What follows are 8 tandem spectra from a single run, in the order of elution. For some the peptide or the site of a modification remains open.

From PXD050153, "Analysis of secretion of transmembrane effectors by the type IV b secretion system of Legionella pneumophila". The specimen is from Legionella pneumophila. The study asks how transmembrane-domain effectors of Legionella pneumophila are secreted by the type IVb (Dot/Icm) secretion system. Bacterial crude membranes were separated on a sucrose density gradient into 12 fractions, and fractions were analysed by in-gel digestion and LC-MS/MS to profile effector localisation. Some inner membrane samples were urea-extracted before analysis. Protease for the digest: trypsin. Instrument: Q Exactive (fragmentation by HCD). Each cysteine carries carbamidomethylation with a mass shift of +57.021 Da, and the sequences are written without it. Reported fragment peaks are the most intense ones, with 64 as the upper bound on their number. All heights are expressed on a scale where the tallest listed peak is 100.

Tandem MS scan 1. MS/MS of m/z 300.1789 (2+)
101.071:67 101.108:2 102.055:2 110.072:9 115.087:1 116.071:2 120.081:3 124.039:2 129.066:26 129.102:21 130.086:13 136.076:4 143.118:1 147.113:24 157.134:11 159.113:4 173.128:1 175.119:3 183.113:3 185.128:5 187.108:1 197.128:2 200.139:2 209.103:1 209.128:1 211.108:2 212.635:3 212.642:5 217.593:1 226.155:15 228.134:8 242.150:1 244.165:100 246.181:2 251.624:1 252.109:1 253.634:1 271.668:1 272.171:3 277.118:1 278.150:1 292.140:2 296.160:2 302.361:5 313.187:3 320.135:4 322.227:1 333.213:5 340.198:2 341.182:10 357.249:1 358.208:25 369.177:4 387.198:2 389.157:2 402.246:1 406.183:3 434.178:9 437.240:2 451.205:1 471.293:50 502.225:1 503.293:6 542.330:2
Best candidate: no confident match

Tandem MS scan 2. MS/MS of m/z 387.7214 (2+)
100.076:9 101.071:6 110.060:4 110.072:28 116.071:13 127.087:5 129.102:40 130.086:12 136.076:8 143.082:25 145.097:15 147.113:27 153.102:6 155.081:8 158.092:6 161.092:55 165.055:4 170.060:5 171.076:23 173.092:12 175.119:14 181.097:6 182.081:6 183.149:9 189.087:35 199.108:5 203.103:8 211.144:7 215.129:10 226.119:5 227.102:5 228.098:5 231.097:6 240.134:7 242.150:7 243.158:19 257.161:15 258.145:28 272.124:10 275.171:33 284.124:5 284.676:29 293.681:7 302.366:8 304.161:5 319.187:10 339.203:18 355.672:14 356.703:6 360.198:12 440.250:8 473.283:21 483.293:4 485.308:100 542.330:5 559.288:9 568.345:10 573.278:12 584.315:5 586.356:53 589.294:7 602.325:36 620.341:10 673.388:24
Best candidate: TSTPIQK (85%)
Labelled peaks: 485.31: y4, 161.09: a2, 586.36: y5, 129.10: y1-H2O, 189.09: b2, 275.17: y2, 284.68: y5-H2O^2, 258.15: y2-NH3, 147.11: y1, 673.39: y6, 171.08: b2-H2O, 243.16: y4^2, 339.20: int PIQ, 257.16: y2-H2O, 130.09: y1-NH3, 568.35: y5-H2O, 272.12: b3-H2O, 183.15: int PI-CO, 440.25: int TPIQ, 293.68: y5^2, 211.14: int PI, 242.15: int IQ, 181.10: int TP-H2O, 101.07: imm(Q), 199.11: int TP

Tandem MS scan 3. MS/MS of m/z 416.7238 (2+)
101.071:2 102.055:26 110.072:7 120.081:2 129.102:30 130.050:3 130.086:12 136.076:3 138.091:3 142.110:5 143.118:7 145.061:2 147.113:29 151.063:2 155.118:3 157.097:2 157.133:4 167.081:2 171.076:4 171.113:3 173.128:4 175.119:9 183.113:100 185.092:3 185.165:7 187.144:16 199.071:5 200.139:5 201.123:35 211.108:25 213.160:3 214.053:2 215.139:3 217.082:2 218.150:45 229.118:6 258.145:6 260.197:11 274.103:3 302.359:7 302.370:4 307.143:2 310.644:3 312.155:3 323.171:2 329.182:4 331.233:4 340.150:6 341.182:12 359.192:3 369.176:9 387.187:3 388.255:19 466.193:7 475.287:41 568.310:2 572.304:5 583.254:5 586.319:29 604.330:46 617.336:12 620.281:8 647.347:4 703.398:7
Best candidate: EVESGIAK (99%)
Labelled peaks: 604.33: y6, 218.15: y2, 475.29: y5, 201.12: a2, 129.10: y1-H2O, 586.32: y6-H2O, 147.11: y1, 102.06: a1, 211.11: b2-H2O, 388.26: y4, 130.09: y1-NH3, 143.12: int GI-CO, 703.40: y7, 258.15: int SGI, 340.15: b3-H2O, 229.12: b2, 200.14: y2-H2O, 199.07: int ES-H2O, 331.23: y3, 329.18: int SGIA, 274.10: int ESG, 171.11: int GI, 387.19: int ESGI, 217.08: int ES, 145.06: int SG

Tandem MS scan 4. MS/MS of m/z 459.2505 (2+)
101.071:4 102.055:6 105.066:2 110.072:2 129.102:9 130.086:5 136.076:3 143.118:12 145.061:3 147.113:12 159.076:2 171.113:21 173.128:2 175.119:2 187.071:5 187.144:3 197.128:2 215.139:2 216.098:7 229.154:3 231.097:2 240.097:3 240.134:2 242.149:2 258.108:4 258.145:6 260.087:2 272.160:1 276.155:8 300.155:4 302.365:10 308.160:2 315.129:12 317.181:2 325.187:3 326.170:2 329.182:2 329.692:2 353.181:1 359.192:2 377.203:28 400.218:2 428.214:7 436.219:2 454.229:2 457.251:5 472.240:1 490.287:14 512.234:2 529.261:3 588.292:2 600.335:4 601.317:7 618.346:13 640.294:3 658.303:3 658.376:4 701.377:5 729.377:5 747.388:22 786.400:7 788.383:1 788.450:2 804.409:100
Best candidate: ENAITEIK (80%)
Labelled peaks: 490.29: y4, 315.13: b3, 147.11: y1, 129.10: y1-H2O, 216.10: a2, 428.21: b4, 102.06: a1, 130.09: y1-NH3, 529.26: b5, 640.29: b6-H2O, 658.30: b6, 400.22: a4, 788.45: y7, 512.23: b5-NH3

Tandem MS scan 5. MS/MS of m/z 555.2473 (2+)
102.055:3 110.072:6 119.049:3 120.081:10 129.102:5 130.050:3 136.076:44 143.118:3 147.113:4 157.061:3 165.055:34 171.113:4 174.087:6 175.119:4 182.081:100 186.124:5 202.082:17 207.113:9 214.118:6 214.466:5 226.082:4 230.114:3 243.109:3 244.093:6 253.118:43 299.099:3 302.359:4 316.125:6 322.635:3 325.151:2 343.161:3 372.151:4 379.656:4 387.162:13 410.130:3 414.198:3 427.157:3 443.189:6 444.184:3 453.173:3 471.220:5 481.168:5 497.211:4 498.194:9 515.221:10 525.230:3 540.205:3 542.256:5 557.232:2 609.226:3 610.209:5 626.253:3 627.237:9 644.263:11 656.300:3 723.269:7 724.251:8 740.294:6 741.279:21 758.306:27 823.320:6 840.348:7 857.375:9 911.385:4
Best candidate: unassigned

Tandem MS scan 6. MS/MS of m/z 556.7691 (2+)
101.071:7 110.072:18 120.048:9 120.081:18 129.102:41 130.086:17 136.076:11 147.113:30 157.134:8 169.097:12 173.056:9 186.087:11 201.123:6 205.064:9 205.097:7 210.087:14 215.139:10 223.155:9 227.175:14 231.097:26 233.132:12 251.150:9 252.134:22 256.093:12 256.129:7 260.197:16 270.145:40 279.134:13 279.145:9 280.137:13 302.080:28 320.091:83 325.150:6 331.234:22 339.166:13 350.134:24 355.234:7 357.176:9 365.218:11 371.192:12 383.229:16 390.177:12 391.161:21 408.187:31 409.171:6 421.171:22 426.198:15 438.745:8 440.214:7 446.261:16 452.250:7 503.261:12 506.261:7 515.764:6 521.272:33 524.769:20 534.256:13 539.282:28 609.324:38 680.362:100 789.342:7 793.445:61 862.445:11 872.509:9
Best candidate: DGM[Oxidation]IAYDALK (99%)
Labelled peaks: 680.36: y6, 320.09: b3, 793.45: y7, 129.10: y1-H2O, 609.32: y5, 147.11: y1, 302.08: b3-H2O, 350.13: int AYD, 421.17: int AYDA, 331.23: y3, 524.77: parent-CH4SO^2, 130.09: y1-NH3, 446.26: y4, 260.20: y2, 256.09: b3-CH4SO, 136.08: imm(Y), 173.06: b2, 440.21: b5-CH4SO, 789.34: b8-CH4SO

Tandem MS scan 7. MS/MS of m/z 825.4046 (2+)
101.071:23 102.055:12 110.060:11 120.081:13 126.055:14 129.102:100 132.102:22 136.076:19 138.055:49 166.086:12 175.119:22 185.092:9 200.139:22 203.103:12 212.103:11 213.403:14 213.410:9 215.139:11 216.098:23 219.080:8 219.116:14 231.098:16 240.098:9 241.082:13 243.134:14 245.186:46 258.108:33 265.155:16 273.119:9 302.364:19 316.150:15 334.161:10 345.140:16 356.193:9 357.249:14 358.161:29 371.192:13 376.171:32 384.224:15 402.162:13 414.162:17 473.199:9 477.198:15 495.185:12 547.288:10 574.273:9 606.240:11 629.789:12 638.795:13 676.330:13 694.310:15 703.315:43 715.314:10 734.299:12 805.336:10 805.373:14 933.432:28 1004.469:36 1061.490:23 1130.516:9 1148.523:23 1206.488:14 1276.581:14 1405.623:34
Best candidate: unidentified

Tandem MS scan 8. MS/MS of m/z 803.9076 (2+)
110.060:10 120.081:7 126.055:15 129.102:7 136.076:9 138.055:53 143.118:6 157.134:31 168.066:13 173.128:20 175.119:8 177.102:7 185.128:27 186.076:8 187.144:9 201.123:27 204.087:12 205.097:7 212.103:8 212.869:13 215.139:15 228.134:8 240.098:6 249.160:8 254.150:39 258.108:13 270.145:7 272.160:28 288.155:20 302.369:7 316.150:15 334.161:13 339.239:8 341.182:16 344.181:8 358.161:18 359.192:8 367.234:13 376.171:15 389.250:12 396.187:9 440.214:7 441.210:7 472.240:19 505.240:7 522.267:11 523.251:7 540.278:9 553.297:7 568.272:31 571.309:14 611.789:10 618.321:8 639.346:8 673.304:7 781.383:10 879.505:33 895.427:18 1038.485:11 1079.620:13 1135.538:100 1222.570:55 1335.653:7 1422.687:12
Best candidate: unknown